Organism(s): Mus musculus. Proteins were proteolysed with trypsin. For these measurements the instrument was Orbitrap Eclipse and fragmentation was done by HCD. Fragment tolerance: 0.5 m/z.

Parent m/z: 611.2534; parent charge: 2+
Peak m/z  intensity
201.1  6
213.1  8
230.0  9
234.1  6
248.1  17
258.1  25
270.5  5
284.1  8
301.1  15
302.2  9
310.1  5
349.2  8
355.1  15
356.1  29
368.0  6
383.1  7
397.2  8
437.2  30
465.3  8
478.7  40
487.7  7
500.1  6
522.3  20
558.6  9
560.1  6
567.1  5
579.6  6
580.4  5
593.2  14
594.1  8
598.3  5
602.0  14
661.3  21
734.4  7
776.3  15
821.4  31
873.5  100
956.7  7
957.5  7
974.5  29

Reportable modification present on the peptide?
Yes, list carbamidomethylation on C2 and carbamidomethylation on C8.

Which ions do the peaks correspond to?
- 560.1: y4
- 661.3: y5
- 776.3: y6
- 873.5: y7
- 437.2: y7^2+
- 974.5: y8
- 487.7: y8^2+
- 248.1: b2
- 349.2: b3
- 478.7: y8-H2O^2+
- 230.0: b2-H2O

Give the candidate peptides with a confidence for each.
SC(+57.02)TPDTQC(+57.02)PR
ID confidence: confident

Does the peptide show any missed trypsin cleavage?
There are none.